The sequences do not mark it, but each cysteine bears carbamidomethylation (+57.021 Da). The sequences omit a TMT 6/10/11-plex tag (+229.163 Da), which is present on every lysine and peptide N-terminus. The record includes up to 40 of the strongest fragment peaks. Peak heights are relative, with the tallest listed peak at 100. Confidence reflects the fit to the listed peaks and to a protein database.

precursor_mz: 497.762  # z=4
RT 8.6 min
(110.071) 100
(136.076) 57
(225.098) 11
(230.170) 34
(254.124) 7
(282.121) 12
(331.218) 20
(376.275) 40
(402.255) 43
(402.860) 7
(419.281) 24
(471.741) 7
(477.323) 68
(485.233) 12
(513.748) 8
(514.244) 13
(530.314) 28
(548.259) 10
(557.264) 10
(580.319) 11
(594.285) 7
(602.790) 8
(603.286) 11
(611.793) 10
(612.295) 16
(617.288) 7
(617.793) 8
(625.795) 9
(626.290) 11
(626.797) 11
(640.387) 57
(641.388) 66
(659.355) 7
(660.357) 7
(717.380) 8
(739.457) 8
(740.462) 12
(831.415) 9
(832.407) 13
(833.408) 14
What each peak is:
imm. H 110.071
imm. Y 136.076
internal SH 225.098
whole tag 230.170
internal HGS 282.121
b1+ 331.218
y1+ 376.275
b2+ 402.255
y2+ 477.323
b3+ 530.314
y3+ 640.387
b4+ 659.355
y4+ 739.457
Best candidate: TAQEGDHGSHVYTK
ID confidence: very high, 99%
Molecular formula: C80[13C]8H136N22[15N]2O28; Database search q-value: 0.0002; Organism: Homo sapiens; Stretches of unproven order: G5-H10

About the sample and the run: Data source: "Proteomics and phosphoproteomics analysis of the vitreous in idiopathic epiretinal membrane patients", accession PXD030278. The biological material was derived from Homo sapiens. Recorded for this sample: material: vitreous humor. Proteins were subjected to digestion with trypsin. The fragmentation method was HCD, and the measurements were made on Orbitrap Exploris 480.